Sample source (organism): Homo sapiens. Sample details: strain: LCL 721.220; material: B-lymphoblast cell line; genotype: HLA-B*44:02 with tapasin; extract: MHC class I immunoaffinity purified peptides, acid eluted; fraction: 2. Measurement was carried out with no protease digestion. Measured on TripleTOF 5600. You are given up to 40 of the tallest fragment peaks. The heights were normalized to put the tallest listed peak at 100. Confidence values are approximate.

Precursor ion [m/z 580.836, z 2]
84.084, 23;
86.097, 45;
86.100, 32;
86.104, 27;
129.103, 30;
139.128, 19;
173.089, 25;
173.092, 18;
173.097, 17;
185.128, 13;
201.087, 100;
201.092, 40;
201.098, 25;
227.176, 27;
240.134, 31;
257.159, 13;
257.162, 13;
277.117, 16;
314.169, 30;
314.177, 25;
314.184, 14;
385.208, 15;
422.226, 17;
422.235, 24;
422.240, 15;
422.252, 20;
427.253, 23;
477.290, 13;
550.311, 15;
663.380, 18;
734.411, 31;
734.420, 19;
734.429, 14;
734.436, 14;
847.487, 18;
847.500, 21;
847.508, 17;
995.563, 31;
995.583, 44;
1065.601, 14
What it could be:
* AEILALQKQF - 0.99
PTMs: none
Molecular formula: C54H89N13O15
Calculated monoisotopic mass: 1159.6601 Da
Bond coverage: 6 of 9
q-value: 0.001
Protein match: Protein Aster-A (GRAMD1A, Q96CP6)
Position in protein: 664-673
Protein's organism: Homo sapiens
Order taken from the database: A1-E2, L6-Q7, K8-Q9
Fragment ions:
84.084, 23 [unassigned];
86.097, 45 [immonium L/I];
86.100, 32 [unassigned];
86.104, 27 [unassigned];
129.103, 30 [unassigned];
139.128, 19 [unassigned];
173.089, 25 [unassigned];
173.092, 18 [a2+];
173.097, 17 [unassigned];
185.128, 13 [unassigned];
201.087, 100 [b2+];
201.092, 40 [unassigned];
201.098, 25 [unassigned];
227.176, 27 [unassigned];
240.134, 31 [unassigned];
257.159, 13 [unassigned];
257.162, 13 [unassigned];
277.117, 16 [y2-NH3+];
314.169, 30 [b3+];
314.177, 25 [unassigned];
314.184, 14 [unassigned];
385.208, 15 [unassigned];
422.226, 17 [unassigned];
422.235, 24 [unassigned];
422.240, 15 [y3+];
422.252, 20 [unassigned];
427.253, 23 [b4+];
477.290, 13 [unassigned];
550.311, 15 [unassigned];
663.380, 18 [y5+];
734.411, 31 [unassigned];
734.420, 19 [y6+];
734.429, 14 [unassigned];
734.436, 14 [unassigned];
847.487, 18 [unassigned];
847.500, 21 [y7+];
847.508, 17 [unassigned];
995.563, 31 [unassigned];
995.583, 44 [b9+];
1065.601, 14 [unassigned]